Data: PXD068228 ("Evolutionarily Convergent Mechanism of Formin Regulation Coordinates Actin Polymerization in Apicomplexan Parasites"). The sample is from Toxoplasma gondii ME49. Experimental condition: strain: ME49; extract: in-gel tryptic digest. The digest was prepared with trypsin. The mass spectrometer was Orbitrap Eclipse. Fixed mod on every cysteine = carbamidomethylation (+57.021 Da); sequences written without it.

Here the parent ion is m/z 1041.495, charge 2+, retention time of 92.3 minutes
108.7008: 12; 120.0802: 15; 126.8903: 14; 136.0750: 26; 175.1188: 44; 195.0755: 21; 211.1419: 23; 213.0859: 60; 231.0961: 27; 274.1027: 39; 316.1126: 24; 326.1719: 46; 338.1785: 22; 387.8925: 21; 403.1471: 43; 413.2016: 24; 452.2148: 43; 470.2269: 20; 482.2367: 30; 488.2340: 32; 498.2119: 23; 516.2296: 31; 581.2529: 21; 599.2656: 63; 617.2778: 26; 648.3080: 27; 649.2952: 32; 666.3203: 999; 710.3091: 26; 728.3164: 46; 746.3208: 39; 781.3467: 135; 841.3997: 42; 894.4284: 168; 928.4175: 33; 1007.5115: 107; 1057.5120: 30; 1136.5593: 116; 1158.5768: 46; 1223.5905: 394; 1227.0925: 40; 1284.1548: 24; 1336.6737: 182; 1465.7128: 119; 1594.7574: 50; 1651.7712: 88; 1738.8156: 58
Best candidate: ETLSGEEISEILDPSGSYR 0.99
Molecular formula: C88H140N22O36 | Backbone bonds with an ion: 15 of 18 | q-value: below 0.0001 | Species: Toxoplasma gondii | Precursor neutral mass: 2080.975 Da | Residues whose order the peaks leave open: E1-T2, P14-S15, G16-S17
Peaks accounted for: 136.08 (Imm-Y); 175.12 (y(1)); 213.09 (b(2)-H2O); 231.10 (b(2)); 274.10 (int SGE); 316.11 (int GEE); 326.17 (b(3)-H2O); 338.18 (y(2)); 403.15 (int SGEE); 413.20 (b(4)-H2O); 470.23 (b(5)-H2O); 482.24 (y(4)); 488.23 (b(5)); 599.27 (b(6)-H2O); 617.28 (b(6)); 648.31 (y(6)-H2O); 649.30 (y(6)-NH3); 666.32 (y(6)); 728.32 (b(7)-H2O); 746.32 (b(7)); 781.35 (y(7)); 841.40 (b(8)-H2O); 894.43 (y(8)); 928.42 (b(9)-H2O); 1007.51 (y(9)); 1136.56 (y(10)); 1223.59 (y(11)); 1336.67 (y(12)); 1465.71 (y(13)); 1594.76 (y(14)); 1651.77 (y(15)); 1738.82 (y(16))